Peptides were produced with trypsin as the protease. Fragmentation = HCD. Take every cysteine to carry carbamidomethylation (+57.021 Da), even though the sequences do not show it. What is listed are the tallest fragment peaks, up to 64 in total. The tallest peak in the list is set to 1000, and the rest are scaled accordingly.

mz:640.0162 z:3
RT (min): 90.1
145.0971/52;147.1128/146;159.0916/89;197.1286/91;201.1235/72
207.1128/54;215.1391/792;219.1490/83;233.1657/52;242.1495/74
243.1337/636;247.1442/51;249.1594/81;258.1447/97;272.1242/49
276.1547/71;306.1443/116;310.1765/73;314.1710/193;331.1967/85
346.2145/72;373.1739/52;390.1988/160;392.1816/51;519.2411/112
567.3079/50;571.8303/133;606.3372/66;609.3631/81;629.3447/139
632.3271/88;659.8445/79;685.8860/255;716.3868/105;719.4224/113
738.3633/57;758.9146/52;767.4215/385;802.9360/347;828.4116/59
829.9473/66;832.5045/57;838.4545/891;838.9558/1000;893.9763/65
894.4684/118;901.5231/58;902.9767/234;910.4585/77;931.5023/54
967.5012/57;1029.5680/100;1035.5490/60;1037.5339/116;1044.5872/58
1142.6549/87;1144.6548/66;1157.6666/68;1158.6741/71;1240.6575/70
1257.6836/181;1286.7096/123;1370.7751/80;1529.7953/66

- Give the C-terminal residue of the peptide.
  K, that is, lysine.

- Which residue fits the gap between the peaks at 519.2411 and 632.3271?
  The gap comes to 113.0860. The residue that fits is leucine or isoleucine (L/I), residue mass 113.0841.

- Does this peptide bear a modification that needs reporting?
  No reportable modification.

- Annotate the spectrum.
  147.1128 is y(1)+, 276.1547 is y(2)+, 390.1988 is y(3)+, 519.2411 is y(4)+, 632.3271 is y(5)+, 1029.5680 is y(8)+, 1142.6549 is y(9)+, 571.8303 is y(9)++, 1257.6836 is y(10)+, 629.3447 is y(10)++, 1370.7751 is y(11)+, 685.8860 is y(11)++, 767.4215 is y(12)++, 802.9360 is y(13)++, 838.4545 is y(14)++, 902.9767 is y(15)++, 243.1337 is b(2)+, 314.1710 is b(3)+, 1286.7096 is b(11)+, 258.1447 is y(2)-H2O+, 373.1739 is y(3)-NH3+, 1240.6575 is y(10)-NH3+, 829.9473 is y(14)-NH3++, 893.9763 is y(15)-H2O++, 894.4684 is y(15)-NH3++, 215.1391 is a(2)+, 242.1495 is int(LQ), 272.1242 is int(EAA), 306.1443 is int(AAY), 392.1816 is int(YLD), 838.9558 is y(14)++ 13C

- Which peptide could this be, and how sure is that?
  LEAAYLDLQRILENEK, confident, 99%

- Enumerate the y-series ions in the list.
  y1, y2, y3, y4, y5, y8, y9, y10, y11, y12, y13, y14 and y15.

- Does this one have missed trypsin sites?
  It contains 1, located after R10.